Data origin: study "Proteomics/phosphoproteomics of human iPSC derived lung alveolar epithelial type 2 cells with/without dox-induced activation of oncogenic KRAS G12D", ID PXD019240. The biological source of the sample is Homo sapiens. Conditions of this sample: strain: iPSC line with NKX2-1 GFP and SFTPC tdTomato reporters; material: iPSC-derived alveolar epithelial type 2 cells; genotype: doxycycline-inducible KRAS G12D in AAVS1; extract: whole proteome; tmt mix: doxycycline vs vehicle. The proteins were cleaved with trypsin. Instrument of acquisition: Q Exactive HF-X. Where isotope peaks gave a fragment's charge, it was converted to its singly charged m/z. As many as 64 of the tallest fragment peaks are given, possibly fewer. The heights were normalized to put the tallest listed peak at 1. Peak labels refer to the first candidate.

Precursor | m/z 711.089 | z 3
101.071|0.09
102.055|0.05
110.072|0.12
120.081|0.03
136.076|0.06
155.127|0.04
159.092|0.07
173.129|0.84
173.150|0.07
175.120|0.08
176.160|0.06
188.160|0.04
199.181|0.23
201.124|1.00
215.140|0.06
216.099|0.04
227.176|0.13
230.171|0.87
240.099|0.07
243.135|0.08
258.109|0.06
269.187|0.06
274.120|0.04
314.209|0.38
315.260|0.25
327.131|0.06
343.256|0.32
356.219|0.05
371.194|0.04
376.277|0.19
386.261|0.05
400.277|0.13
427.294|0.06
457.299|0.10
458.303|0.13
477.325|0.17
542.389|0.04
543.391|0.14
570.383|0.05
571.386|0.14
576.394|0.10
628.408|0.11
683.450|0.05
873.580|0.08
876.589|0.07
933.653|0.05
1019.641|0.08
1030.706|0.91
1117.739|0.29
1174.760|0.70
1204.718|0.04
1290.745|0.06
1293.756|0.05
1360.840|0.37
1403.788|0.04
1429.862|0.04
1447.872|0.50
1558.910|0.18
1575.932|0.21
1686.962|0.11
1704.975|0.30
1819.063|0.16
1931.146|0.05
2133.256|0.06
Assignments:
* 101.071 = immonium Q
* 102.055 = immonium E
* 159.092 = immonium W
* 173.129 = a2
* 199.181 = internal II-CO
* 201.124 = b2
* 215.140 = internal IE-CO
* 216.099 = internal QS
* 227.176 = internal II
* 230.171 = whole tag
* 240.099 = internal EQ-H2O
* 243.135 = internal IE
* 258.109 = internal EQ
* 274.120 = internal SW
* 314.209 = b3
* 356.219 = internal IIE
* 371.194 = internal IEQ
* 376.277 = y1
* 427.294 = b4
* 477.325 = y2
* 576.394 = y3
* 933.653 = y4
* 1030.706 = y5
* 1117.739 = y6
* 1174.760 = y7
* 1360.840 = y8
* 1429.862 = y9-H2O
* 1447.872 = y9
* 1558.910 = y10-NH3
* 1575.932 = y10
* 1686.962 = y11-H2O
* 1704.975 = y11
* 1931.146 = y13
Candidate sequences:
1. TVIIEQSWGSPK(tmt)VTK(tmt), probability 99%
PTMs: a TMT 6/10/11-plex tag on K12 and a TMT 6/10/11-plex tag on K15
Calculated mass: 2130.2454 Da
Matched intensity: 75%
Bonds covered: 13 of 14
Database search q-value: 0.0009
From protein: 60 kDa heat shock protein, mitochondrial (HSPD1, P10809)
Location: 61-75
Measured neutral mass: 2130.245 Da
Residues the ladder does not order: T1-V2